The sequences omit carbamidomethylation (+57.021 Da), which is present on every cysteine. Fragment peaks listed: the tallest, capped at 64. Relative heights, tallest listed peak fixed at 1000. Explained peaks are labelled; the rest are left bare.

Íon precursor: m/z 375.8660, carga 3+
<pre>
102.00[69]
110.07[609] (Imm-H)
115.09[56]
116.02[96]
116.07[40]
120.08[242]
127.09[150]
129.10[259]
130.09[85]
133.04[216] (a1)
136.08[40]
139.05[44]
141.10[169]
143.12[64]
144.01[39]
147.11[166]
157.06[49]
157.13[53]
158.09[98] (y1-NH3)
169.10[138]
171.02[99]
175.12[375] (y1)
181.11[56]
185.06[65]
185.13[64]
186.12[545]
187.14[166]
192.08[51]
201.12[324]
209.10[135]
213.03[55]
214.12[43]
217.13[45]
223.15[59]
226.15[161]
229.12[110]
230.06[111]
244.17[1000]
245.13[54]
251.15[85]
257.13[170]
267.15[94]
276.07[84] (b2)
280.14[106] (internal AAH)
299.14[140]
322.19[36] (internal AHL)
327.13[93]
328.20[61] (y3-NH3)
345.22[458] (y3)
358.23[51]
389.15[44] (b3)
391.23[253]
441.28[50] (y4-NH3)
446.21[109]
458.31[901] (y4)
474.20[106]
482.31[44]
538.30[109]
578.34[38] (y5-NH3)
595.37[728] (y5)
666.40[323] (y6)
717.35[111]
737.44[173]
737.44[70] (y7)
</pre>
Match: CDLAAHLGLR
Confidence: very strong
Close rivals: none
Mods: only the fixed ones | Monoisotopic mass: 1124.5761 Da | Precursor error: +0.1 ppm | Bond coverage: 7 of 9 | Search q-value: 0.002 | Residues whose order the peaks leave open: C1-D2, G8-L9

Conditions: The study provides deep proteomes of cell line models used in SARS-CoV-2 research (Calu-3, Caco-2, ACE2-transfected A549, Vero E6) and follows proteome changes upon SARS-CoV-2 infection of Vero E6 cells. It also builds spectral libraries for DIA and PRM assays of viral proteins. Recorded for this sample: material: cells. Digestion enzyme: trypsin. Instrument = Orbitrap Fusion Lumos.